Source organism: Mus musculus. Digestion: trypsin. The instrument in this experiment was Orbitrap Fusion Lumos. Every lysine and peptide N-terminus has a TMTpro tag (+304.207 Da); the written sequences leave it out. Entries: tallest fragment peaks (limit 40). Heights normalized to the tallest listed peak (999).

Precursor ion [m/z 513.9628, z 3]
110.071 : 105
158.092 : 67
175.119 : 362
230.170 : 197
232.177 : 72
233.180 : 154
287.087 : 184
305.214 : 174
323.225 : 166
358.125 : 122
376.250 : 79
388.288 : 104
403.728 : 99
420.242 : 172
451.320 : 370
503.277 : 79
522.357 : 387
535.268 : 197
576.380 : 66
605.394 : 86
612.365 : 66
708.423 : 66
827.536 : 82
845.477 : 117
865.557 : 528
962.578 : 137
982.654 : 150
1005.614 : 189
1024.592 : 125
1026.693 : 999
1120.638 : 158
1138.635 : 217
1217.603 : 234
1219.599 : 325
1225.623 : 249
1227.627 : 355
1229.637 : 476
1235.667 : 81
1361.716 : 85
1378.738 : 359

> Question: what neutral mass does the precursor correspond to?
1538.867 Da, i.e. (m/z − 1.00728) × 3.

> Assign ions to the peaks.
y1-17 (158.092), y1 (175.119), cleaved tag (305.214), b1 (420.242), b2 (535.268), y6 (1005.614), b4 (1024.592), y7 (1120.638), b5 (1138.635)

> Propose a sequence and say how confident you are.
DDKGNLNR
Reliability: 0.99

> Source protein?
Vacuolar protein sorting-associated protein 28 homolog (Vps28, Q9D1C8), residues 120 to 127.

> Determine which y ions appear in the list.
y1, y6 and y7.

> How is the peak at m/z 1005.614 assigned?
Ion: y6. m/z: 1005.614. Corresponds to the last 6 residues (KGNLNR), charge 1+.

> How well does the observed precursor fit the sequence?
The error is +0.2 ppm, given a calculated m/z of 513.9627.